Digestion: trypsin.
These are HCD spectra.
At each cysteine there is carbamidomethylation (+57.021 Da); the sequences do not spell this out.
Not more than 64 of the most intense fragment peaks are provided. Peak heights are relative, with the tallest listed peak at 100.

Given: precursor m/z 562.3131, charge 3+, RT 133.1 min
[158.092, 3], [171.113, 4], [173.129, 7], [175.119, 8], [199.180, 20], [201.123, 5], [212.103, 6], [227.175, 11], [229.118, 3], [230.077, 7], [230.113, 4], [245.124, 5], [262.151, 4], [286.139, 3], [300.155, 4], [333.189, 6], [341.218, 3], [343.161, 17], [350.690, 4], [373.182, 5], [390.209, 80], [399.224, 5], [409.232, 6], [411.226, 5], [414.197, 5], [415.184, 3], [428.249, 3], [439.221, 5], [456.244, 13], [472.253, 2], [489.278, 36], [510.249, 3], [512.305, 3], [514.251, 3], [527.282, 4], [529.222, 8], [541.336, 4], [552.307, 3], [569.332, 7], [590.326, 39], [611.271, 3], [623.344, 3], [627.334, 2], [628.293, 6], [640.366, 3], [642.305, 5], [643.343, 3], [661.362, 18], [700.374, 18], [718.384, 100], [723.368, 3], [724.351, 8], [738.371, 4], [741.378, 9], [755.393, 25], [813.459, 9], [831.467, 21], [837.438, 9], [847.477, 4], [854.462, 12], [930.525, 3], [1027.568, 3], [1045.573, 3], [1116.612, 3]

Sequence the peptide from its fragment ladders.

In neutral form, the 3+ precursor at m/z 562.3131 has a mass of 1683.917 Da.

y ladder, read from the C-terminal end, beginning with water plus a proton (19.018):
y1 175.119: +156.101 = R
y2 262.151: +87.032 = S
y3 333.189: +71.038 = A
y4 390.209: +57.020 = G
y5 489.278: +99.069 = V
y6 590.326: +101.048 = T
y7 661.362: +71.036 = A
y8 718.384: +57.022 = G
y9 831.467: +113.083 = L/I
y11 1045.573: +214.106 = tentatively D + V, order unknown
From the final y ion to the full peptide (MH+): 639.35 = a stretch of undetermined residues

From the N-terminus, the b series, with one proton (1.007) as its origin:
b2 227.175: +226.168 = tentatively L/I + L/I
b3 341.218: +114.043 = N
b4 456.244: +115.026 = D
b5 569.332: +113.088 = L/I
b6 640.366: +71.034 = A
b7 755.393: +115.027 = D
b8 854.462: +99.069 = V

The steps fix [226.168]NDLADVLGATVGASR, where a mass stands for residues that they leave open. Read L as L or I.

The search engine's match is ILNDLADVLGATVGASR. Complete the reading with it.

IL accounts for the 226.168 gap (calc. 226.168).
Total: 1683.916 Da calculated, 1683.917 Da from the precursor.

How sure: 0.99
Peak identities: 718.384 -> y8, 390.209 -> y4, 590.326 -> y6, 489.278 -> y5, 755.393 -> b7, 831.467 -> y9, 199.180 -> a2, 661.362 -> y7, 700.374 -> y8-H2O, 343.161 -> LND internal, 456.244 -> b4, 854.462 -> b8, 227.175 -> b2, 813.459 -> y9-H2O, 837.438 -> b8-NH3, 175.119 -> y1, 173.129 -> TV-CO internal, 569.332 -> b5, 230.077 -> ND internal, 212.103 -> GAT-H2O internal, 333.189 -> y3, 245.124 -> y2-NH3, 439.221 -> b4-NH3, 201.123 -> TV internal, 399.224 -> LADV internal, 414.197 -> NDLA internal, 373.182 -> y4-NH3, 738.371 -> b7-NH3, 300.155 -> DLA internal, 262.151 -> y2, 230.113 -> GAT internal, 171.113 -> LG internal, 350.690 -> y8-H2O^2, 541.336 -> a5, 1045.573 -> y11, 286.139 -> ADV internal, 341.218 -> b3, 640.366 -> b6, 158.092 -> y1-NH3, 428.249 -> a4, 415.184 -> DLAD internal, 623.344 -> b6-NH3, 229.118 -> DL internal, 552.307 -> b5-NH3, 472.253 -> y5-NH3